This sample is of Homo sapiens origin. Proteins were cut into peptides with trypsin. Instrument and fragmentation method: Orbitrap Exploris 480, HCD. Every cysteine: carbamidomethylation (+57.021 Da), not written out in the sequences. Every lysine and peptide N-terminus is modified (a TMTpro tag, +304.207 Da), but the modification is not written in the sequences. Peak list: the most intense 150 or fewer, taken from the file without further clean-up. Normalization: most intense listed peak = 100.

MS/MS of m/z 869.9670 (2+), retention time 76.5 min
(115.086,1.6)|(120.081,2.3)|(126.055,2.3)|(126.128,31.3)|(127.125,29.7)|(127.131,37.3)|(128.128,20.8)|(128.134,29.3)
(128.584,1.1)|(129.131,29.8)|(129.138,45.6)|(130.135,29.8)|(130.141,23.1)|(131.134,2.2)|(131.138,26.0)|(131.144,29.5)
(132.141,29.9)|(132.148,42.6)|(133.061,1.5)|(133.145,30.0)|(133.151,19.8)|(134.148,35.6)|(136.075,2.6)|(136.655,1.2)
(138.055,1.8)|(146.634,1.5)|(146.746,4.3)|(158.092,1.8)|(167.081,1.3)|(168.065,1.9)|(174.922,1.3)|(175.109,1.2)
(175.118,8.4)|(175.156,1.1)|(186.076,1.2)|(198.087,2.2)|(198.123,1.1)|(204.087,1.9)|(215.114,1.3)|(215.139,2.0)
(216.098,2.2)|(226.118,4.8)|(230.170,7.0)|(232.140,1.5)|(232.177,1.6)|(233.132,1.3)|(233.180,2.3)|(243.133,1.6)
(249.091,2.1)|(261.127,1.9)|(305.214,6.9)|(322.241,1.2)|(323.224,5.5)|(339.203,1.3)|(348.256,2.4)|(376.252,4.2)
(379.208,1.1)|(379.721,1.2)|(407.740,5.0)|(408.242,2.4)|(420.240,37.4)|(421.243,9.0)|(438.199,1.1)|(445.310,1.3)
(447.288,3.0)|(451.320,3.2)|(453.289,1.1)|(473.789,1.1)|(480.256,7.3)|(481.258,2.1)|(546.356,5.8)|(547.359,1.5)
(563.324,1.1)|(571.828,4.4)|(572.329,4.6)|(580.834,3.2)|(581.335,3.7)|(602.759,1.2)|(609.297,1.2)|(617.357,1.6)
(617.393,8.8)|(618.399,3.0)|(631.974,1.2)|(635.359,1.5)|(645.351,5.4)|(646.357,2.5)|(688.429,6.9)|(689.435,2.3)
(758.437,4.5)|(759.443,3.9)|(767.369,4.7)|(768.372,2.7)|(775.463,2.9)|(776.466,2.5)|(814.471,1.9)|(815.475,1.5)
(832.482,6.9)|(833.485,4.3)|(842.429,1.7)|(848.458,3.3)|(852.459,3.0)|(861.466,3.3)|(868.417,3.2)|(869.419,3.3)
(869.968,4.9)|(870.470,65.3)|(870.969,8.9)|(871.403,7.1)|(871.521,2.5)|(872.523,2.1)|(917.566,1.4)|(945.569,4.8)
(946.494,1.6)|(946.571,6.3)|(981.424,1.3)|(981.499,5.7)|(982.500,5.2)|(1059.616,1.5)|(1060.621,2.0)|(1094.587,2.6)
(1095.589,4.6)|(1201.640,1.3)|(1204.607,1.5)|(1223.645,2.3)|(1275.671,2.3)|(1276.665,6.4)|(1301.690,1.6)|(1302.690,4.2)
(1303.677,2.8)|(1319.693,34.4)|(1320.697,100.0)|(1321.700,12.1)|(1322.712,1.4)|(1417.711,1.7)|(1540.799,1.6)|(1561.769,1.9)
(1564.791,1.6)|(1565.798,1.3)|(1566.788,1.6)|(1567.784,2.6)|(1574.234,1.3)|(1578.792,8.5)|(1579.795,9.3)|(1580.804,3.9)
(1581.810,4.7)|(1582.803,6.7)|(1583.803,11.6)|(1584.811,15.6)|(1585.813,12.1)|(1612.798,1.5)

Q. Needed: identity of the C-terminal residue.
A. Arginine, symbol R.

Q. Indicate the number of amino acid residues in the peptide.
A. 13 residues in total.

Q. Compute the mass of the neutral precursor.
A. Take the m/z, subtract 1.00728, multiply what remains by 2, and you get 1737.919 Da.

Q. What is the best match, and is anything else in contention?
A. DPQILTGTETFGR (confident)

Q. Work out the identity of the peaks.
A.
120.081 Imm-F
126.128 tag reporter
127.125 tag reporter
127.131 tag reporter
128.128 tag reporter
128.134 tag reporter
129.131 tag reporter
129.138 tag reporter
130.135 tag reporter
130.141 tag reporter
131.134 tag reporter
131.138 tag reporter
131.144 tag reporter
132.141 tag reporter
132.148 tag reporter
133.145 tag reporter
133.151 tag reporter
134.148 tag reporter
158.092 y1-NH3+
175.118 y1+
215.114 y2-NH3+
232.140 y2+
305.214 cleaved tag
339.203 int PQI
379.208 y3+
420.240 b1+
421.243 b1+ M+1
480.256 y4+
481.258 y4+ M+1
609.297 y5+
617.357 a3+
645.351 b3+
646.357 b3+ M+1
758.437 b4+
759.443 b4+ M+1
767.369 y7+
768.372 y7+ M+1
869.968 precursor++
981.499 y9+
982.500 y9+ M+1
1094.587 y10+
1301.690 y12-H2O+
1319.693 y12+

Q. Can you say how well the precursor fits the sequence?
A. By calculation the m/z is 869.9684, which means an error of -1.6 ppm.

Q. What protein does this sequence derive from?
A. Integrin alpha-8 (ITGA8, P53708), residues 373 to 385.

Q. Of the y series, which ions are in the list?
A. y1, y2, y3, y4, y5, y7, y9, y10 and y12.

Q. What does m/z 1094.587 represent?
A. m/z 1094.587 is assigned as y10+, that is, the last 10 residues (ILTGTETFGR), charge 1+.